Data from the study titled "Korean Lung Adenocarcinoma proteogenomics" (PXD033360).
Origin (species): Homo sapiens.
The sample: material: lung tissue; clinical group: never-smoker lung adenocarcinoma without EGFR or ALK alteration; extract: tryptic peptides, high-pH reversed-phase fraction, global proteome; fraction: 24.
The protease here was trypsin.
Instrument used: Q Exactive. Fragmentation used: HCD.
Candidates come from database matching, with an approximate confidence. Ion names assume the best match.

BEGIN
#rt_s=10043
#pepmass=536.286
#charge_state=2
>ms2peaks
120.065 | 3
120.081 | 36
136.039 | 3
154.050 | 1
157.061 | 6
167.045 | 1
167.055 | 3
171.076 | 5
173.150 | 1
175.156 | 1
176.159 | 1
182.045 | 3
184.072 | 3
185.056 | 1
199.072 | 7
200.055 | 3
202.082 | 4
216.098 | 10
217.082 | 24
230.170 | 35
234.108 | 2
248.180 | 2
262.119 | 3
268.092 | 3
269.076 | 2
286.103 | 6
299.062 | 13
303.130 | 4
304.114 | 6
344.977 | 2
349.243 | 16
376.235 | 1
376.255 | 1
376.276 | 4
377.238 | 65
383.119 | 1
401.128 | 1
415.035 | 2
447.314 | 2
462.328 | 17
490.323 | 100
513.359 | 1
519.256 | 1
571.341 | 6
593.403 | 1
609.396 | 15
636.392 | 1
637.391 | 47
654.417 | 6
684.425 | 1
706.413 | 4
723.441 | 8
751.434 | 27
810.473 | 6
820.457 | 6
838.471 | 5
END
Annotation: y1 = 120.065, imm F = 120.081, int. NS-18 = 184.072, int. NS = 202.082, y2-18 = 216.098, y2-17 = 217.082, cleaved tag = 230.170, y2 = 234.108, int. FN = 262.119, y3-18 = 303.130, y3-17 = 304.114, a1 = 349.243, b1 = 377.238, a2 = 462.328, b2 = 490.323, a3 = 609.396, b3 = 637.391, a4 = 723.441, b4 = 751.434, a5 = 810.473, b5-18 = 820.457, b5 = 838.471
Candidates:
* (+229.16)-FLFNSNT: firm, 99%
Formula: C47[13C]4H75N10[15N]O14
Monoisotopic mass: 1070.5600 Da
Intensity explained: 82%
Cleavages seen: 6 of 6
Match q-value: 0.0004
Protein: Tyrosine-protein phosphatase non-receptor type 1 (PTPN1, P18031)
Protein positions: 429-435
Species: Homo sapiens
Neutral mass: 1070.557 Da
Order not fixed by the main ion series: none